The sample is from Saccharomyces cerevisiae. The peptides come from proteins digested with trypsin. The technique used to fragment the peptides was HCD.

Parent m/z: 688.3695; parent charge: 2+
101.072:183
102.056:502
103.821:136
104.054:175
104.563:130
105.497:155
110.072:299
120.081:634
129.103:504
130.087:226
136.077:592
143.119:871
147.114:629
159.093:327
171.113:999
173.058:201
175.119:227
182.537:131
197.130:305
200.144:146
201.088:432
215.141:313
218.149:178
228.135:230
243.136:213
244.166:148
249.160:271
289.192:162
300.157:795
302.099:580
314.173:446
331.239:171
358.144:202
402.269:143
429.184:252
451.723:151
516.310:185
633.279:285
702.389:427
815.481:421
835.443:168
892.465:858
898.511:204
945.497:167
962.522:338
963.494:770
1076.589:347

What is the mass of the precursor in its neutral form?
M = (m/z − 1.00728) × 2 = 1374.724 Da.

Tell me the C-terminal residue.
Lysine [K].

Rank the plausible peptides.
VAELAGFPMEALK
ID confidence: firm, 99%
Other contenders: none

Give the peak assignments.
171.11 b2
143.12 a2
892.47 y8
300.16 b3
963.49 y9
120.08 Imm-F
147.11 y1
129.10 y1-H2O
102.06 Imm-E
314.17 int. AEL
201.09 int. AE
1076.59 y10
215.14 int. EL-CO
429.18 int. PMEA
130.09 y1-NH3
243.14 int. EL
358.14 int. PME
104.05 Imm-M
331.24 y3
835.44 y7
945.50 y9-H2O

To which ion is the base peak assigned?
m/z 171.113, ion b2, the first 2 residues (VA), charge 1+.

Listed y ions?
y1, y3, y7, y8, y9 and y10.

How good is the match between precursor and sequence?
theoretical_mz=688.3681; error=+2.0 ppm.